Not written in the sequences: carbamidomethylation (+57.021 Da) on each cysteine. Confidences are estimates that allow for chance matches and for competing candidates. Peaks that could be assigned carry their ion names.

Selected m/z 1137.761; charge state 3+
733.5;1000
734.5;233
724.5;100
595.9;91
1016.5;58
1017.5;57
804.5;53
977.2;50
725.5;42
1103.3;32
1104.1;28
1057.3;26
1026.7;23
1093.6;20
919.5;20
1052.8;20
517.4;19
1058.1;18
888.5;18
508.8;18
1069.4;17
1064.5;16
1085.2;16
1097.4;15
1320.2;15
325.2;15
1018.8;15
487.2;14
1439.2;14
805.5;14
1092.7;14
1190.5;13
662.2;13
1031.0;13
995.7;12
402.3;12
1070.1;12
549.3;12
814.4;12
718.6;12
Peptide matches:
  SRCNQFVDCEDASDEMNCSATDCSSYFR (0.45)
Precursor neutral mass: 3410.261 Da

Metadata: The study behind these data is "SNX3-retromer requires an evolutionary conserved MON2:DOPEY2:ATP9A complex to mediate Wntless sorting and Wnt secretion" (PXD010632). The sample was sourced from Homo sapiens. SILAC-labelled (light/medium/heavy) RPE-1 cells lysed in NP40 buffer; GFP nanotrap immunoisolation; pooled beads eluted in LDS buffer; SDS-PAGE separation; LC-MS/MS on LTQ Orbitrap Velos. Sample details: strain: RPE-1; material: cell lysate; extract: GFP nanotrap immunoprecipitation; silac channels: GFP (light), GFP-SNX3 (medium), GFP-SNX12 (heavy). Peptides were generated by digestion with trypsin. Tandem mass spectra were obtained on LTQ Orbitrap Velos by means of CID fragmentation. Fragments were measured at unit resolution, so match them within 0.5 m/z.